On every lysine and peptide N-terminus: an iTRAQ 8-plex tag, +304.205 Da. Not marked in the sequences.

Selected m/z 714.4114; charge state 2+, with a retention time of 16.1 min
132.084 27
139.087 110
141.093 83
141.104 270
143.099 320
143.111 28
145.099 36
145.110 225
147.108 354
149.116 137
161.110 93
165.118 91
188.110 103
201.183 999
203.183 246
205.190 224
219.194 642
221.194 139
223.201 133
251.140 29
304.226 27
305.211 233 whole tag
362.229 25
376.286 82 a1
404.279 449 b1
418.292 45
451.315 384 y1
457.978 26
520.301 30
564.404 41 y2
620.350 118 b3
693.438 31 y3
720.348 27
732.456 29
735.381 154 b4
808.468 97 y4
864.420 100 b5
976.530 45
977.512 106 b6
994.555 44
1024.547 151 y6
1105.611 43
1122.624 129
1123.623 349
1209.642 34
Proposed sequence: VTDDEIK 0.99
Mods: only the fixed ones
Formula: C48[13C]14H106N14[15N]2O21
Explained intensity: 27%
Backbone bonds with an ion: 5 of 6
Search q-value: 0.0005
Stretches of unproven order: T2-D3

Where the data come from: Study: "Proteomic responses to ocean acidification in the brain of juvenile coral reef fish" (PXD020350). Species of origin: Acanthochromis polyacanthus. Recorded for this sample: material: whole brain; time: juvenile, 5 weeks old; extract: protein, tryptic peptides, SCX fractionated; mixed channels: control and elevated CO2 (short-term, long-term, inter-generational) for sensitive and tolerant parental phenotypes. Peptides were produced with trypsin as the protease. Spectrometer: Q Exactive HF.